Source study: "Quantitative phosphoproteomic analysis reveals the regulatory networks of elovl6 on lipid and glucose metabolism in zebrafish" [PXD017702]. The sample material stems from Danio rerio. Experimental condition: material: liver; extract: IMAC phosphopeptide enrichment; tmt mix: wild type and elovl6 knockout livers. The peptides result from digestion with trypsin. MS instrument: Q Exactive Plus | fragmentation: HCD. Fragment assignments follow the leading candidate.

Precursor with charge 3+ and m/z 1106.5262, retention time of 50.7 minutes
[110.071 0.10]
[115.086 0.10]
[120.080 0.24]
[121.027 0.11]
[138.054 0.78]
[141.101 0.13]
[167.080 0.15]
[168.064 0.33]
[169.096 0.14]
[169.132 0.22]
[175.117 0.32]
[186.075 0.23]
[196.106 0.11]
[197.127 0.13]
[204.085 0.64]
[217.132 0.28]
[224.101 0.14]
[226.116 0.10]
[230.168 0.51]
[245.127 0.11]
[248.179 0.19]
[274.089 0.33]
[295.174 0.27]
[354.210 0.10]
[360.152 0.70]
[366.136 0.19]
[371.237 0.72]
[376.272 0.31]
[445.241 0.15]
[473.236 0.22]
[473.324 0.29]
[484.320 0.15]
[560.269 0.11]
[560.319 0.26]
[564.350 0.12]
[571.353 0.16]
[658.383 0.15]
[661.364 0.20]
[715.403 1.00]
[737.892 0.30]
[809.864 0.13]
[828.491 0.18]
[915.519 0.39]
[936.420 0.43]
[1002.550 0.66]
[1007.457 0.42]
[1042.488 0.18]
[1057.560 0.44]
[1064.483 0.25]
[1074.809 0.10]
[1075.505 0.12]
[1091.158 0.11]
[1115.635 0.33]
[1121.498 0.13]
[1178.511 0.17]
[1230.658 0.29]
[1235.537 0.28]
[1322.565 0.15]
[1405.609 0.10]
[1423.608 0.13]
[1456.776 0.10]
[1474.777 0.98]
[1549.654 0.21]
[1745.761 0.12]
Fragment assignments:
y1 +R 175.12
y3 +PV 371.24
y4 +L 484.32
y5 +S 571.35
y6 +S 658.38
y7 +G 715.40
y8 +I 828.49
y9 +S 915.52
y10 +S 1002.55
y11 +L 1115.64
y12 +D 1230.66
y14 +PF 1474.78
y14++ 737.89
b4 560.32
b5 +T 661.36
b7 +C(cam)D 936.42
b8 +A 1007.46
b9 +G 1064.48
b10 +G 1121.50
b11 +G 1178.51
b12 +G 1235.54
b13 +S 1322.57
b14 +T 1423.61
y3-NH3 354.21
y14-H2O 1456.78
b14-H2O 1405.61
b16-H3PO4 1549.65
internal PV-CO 169.13
internal PV 197.13
internal PF-CO 217.13
internal PF 245.13
internal PFD 360.15
internal PFDL 473.24
internal PFDLS 560.27
Imm-F 120.08
tag ion 230.17
Sequence: (tmt)-GSSVTC(cam)DAGGGGSTGS(ph)PVPFDLSSIGSSLPVR
Match probability: 0.50
Close rivals: (tmt)-GSSVTC(cam)DAGGGGSTGS(ph)PVPFDLSSLGSSLPVR, probability 0.50
Measured neutral mass: 3316.557 Da